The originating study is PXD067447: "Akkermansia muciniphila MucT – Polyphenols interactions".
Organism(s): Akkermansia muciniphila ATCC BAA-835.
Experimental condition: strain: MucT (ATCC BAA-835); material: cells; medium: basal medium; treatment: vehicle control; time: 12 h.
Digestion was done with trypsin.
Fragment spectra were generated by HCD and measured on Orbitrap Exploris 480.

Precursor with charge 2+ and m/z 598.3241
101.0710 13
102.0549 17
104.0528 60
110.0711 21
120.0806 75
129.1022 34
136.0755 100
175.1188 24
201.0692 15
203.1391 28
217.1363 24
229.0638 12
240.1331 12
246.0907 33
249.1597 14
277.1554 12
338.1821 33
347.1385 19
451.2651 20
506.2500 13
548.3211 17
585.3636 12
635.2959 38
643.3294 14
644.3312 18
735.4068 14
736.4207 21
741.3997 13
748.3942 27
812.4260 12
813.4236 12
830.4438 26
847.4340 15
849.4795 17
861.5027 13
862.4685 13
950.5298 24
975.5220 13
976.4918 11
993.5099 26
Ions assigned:
203.1391,y2
736.4207,y6
246.0907,b2
347.1385,b3
830.4438,b7
993.5099,b8
229.0638,b2-NH3
812.4260,b7-H2O
813.4236,b7-NH3
102.0549,imm E
104.0528,imm M
136.0755,imm Y
Interpretation: MNTLEKLYLA
How sure: 0.99
Other contenders: nothing close
Mods: none
Observed mass: 1194.634 Da
Peptide ends: one end was not made by the enzyme
Order taken from the database: M1-N2, E5-L7, L9-A10